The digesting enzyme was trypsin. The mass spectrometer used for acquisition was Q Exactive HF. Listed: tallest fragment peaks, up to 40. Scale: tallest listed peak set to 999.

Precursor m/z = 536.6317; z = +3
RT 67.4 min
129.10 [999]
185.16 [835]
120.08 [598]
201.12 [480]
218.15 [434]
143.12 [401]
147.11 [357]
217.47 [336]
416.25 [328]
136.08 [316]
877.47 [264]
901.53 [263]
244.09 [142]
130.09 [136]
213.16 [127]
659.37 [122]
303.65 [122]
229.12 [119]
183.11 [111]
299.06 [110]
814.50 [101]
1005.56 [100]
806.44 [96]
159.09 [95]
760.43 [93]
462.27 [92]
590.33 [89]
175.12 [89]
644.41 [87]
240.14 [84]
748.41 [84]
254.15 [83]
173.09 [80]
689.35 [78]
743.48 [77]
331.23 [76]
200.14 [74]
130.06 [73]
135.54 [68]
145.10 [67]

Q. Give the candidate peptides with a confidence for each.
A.
  LVENFKAFNDVIAK (prob. 0.99)

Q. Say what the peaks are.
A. 147.11: y_1+, 218.15: y_2+, 331.23: y_3+, 659.37: y_6+, 806.44: y_7+, 877.47: y_8+, 1005.56: y_9+, 213.16: b_2+, 129.10: y_1-H2O+, 130.09: y_1-NH3+, 200.14: y_2-H2O+, 201.12: y_2-NH3+, 689.35: y_12-H2O++, 185.16: a_2+, 229.12: internal VE, 244.09: internal EN, 120.08: imm. F

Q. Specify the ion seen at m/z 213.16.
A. m/z 213.16 is labelled b_2+, which refers to the first 2 residues (LV), charge 1+.

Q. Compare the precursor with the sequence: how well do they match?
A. Calculated m/z 536.6312 implies an error of +0.9 ppm.